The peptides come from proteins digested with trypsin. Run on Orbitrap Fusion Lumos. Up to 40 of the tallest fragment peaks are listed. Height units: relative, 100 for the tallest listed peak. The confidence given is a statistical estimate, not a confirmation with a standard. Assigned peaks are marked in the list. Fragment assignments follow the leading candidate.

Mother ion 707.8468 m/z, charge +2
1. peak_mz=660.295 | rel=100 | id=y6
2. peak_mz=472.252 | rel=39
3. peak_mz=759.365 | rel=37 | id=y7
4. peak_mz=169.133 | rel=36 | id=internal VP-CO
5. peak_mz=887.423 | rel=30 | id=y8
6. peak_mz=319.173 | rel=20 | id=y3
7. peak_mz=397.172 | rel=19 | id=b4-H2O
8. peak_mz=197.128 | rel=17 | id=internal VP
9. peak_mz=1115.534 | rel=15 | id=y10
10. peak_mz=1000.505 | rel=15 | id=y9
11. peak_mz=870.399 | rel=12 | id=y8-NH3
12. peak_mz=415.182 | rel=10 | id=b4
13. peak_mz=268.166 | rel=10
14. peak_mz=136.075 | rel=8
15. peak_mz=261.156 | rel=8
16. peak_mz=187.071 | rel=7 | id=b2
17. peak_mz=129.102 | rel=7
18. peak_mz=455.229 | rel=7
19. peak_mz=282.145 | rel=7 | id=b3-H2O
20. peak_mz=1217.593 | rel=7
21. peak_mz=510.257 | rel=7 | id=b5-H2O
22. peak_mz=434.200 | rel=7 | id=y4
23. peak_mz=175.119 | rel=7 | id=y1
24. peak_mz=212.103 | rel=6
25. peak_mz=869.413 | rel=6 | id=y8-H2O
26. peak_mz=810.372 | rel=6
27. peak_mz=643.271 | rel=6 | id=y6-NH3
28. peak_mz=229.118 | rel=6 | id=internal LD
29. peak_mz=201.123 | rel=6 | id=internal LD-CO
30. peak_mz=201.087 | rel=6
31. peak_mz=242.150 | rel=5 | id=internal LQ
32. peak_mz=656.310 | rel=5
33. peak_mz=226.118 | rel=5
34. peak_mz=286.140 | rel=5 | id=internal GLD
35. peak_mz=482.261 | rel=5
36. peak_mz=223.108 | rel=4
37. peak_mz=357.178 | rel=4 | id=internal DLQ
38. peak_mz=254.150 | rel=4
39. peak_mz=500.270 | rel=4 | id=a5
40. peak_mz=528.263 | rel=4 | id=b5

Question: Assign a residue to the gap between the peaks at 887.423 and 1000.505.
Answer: Observed 113.082, residue mass 113.084, matched to leucine or isoleucine (L/I).

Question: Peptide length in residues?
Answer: It has 13 residues.

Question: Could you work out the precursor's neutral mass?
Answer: Computed: 1413.679 Da. Method: (m/z − 1.00728) × 2.

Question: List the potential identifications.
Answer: EGLDLQVPEDSGR
Reliability: 0.99

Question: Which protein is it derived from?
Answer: Calsyntenin-1 (CLSTN1, A0A6J2DKL7), residues 563 to 575.

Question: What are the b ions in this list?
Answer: b2, b4 and b5.

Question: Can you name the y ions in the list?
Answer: y1, y3, y4, y6, y7, y8, y9 and y10.